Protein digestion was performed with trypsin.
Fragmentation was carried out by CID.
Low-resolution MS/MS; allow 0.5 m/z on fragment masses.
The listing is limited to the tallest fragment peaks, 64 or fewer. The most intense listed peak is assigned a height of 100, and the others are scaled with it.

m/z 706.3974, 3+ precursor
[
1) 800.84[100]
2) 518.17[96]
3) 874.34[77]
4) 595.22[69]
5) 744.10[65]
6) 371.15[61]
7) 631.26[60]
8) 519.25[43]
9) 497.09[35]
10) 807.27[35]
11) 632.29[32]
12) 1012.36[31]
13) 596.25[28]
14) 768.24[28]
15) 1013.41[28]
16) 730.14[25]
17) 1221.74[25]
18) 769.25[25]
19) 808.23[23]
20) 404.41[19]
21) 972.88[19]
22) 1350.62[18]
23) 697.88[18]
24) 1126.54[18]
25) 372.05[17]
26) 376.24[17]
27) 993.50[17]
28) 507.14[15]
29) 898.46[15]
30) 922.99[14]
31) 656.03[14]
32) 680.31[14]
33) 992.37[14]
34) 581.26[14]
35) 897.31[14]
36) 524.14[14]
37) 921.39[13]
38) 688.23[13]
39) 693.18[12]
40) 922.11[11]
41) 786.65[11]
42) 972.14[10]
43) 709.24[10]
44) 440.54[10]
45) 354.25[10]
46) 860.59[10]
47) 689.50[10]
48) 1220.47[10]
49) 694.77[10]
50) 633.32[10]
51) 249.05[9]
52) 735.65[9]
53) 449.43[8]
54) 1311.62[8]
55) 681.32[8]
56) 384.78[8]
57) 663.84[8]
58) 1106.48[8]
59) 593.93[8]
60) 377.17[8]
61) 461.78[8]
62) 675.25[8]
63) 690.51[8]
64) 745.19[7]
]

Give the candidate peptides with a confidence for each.
1. [+229.1629]-FFALVNALDEHLFPVR (0.99)

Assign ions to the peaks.
y3 371.15, y3 isotope 372.05, y6^2+ 384.78, y7^2+ 449.43, y8^2+ or b2-NH3 507.14, y4 518.17, y4 isotope 519.25, b2 524.14, b3 595.22, b3 isotope 596.25, y5 631.26, y5 isotope 632.29, y11^2+ 656.03, b10^2+ 675.25, a4 680.31, b11^2+ 744.10, y6 768.24, b12^2+ 800.84, b5 807.27, b13^2+ 874.34, y7 897.31, b6 921.39, b15^2+ 972.14, b7 992.37, y8 1012.36, b9 1220.47

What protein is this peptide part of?
Dedicator of cytokinesis protein 7 (DOCK7, Q96N67), residues 740 to 755.

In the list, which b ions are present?
b2, b3, b5, b6, b7, b9, b10, b11, b12, b13 and b15.

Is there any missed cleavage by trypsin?
Count: 0.

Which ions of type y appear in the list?
y3, y4, y5, y6, y7, y8 and y11.